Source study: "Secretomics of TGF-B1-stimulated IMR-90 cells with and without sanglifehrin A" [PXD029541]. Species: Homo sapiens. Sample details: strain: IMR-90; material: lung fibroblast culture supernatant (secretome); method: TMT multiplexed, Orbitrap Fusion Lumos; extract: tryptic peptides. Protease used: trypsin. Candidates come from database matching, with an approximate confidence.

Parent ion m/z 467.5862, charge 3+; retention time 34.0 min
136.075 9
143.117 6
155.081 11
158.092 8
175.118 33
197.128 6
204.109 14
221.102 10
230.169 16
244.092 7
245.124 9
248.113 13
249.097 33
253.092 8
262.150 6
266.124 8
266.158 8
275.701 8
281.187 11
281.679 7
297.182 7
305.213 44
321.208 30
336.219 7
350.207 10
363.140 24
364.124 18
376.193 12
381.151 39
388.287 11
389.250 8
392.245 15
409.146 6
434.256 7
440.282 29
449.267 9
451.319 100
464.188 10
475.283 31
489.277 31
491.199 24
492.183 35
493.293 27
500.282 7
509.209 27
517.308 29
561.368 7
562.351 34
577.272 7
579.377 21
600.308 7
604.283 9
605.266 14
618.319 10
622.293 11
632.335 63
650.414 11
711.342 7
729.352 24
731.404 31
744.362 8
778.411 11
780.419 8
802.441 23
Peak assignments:
248.113 → b2-H2O
249.097 → b2-NH3
266.124 → b2
281.679 → y2-NH3²⁺
305.213 → intact tag
363.140 → b3-H2O
364.124 → b3-NH3
381.151 → b3
451.319 → y1
491.199 → b4-H2O
492.183 → b4-NH3
509.209 → b4
561.368 → y2-H2O
562.351 → y2-NH3
579.377 → y2
604.283 → b5-H2O
605.266 → b5-NH3
622.293 → b5
650.414 → y3
Peptide: QHDQLEAQK[TMTpro], confident
Mods: a TMTpro tag on K9
Calculated monoisotopic mass: 1399.7380 Da
Error: -0.9 ppm
Share of listed intensity explained: 42%
Bonds covered: 7 of 8
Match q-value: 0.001
Protein match: Nucleobindin-2 (NUCB2, P80303)
Protein positions: 378-386
Order not shown by the fragments: Q1-H2